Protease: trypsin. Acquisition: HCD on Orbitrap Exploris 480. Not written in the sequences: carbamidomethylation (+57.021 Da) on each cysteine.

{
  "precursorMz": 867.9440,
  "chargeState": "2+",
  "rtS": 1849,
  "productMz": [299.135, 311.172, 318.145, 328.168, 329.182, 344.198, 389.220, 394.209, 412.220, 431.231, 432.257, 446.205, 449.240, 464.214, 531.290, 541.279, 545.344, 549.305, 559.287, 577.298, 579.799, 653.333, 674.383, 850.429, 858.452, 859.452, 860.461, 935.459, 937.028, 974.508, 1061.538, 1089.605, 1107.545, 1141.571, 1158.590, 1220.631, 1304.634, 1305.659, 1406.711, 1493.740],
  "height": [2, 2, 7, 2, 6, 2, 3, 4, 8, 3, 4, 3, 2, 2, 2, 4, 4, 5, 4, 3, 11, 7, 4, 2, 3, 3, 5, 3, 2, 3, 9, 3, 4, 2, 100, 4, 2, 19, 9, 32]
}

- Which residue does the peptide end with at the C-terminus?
  Arginine (R).

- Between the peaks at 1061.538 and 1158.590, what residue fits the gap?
  Taking the difference yields 97.052, in agreement with proline (P), residue mass 97.053.

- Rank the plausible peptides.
  - LQSTFPSNWELSVAR	99%

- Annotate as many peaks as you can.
  432.26 = y4, 545.34 = y5, 674.38 = y6, 860.46 = y7, 974.51 = y8, 1061.54 = y9, 1158.59 = y10, 579.80 = y10^2+, 1305.66 = y11, 653.33 = y11^2+, 1406.71 = y12, 1493.74 = y13, 329.18 = b3, 577.30 = b5, 1141.57 = y10-NH3, 311.17 = b3-H2O, 412.22 = b4-H2O, 559.29 = b5-H2O, 549.31 = a5, 299.14 = PSN internal, 446.21 = FPSN internal, 464.21 = QSTF internal

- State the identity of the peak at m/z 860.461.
  m/z 860.461 is due to y7, that is, the last 7 residues (WELSVAR), charge 1+.